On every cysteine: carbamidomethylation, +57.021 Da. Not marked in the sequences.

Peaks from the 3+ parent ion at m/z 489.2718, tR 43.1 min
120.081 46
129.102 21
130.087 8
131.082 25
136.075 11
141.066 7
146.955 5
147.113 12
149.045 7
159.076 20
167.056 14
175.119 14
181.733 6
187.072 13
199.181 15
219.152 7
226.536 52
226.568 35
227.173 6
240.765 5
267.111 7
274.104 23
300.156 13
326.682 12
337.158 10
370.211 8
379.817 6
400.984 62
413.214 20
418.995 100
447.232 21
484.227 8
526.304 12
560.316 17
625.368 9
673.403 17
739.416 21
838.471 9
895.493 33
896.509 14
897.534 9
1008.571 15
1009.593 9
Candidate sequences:
1) ASGEIIGVNVIHEK: very strong
Modifications: none; Molecular formula: C64H108N18O21; Mass error: -0.0 ppm; Bonds covered: 9 of 13; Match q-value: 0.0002
Annotated peaks: y1 +K 147.113 | y3 +HE 413.214 | y4 +I 526.304 | y5 +V 625.368 | y6 +N 739.416 | y6++ 370.211 | y7 +V 838.471 | y8 +G 895.493 | y9 +I 1008.571 | b2 +AS 159.076 | y1-H2O 129.102 | y1-NH3 130.087 | b2-H2O 141.066 | a2 131.082 | SGE internal 274.104 | GEI internal 300.156

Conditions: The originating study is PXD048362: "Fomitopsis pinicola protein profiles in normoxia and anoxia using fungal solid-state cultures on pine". Sampled organism(s): Fomitopsis pinicola. Enzyme used for proteolysis: trypsin. The instrument was Orbitrap Exploris 480.